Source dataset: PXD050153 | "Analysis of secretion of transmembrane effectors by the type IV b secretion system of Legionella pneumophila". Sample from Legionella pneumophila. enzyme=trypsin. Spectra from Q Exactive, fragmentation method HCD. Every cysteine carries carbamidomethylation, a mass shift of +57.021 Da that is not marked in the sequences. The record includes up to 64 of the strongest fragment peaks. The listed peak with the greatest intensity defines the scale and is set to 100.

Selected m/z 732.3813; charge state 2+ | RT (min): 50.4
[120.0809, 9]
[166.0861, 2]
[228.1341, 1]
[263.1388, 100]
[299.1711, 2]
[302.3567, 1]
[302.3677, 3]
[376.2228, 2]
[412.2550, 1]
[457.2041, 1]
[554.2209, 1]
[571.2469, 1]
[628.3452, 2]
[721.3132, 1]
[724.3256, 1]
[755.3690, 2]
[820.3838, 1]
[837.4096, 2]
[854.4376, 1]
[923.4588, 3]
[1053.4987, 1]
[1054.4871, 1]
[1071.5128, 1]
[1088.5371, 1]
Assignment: NLANINIFDVSPF
How sure: 40%
Other candidates: none of these 60%
Precursor neutral mass: 1462.748 Da
Assigned peaks: 120.0809 is F immonium, 166.0861 is y1, 228.1341 is b2, 263.1388 is y2, 299.1711 is b3, 412.2550 is int LANI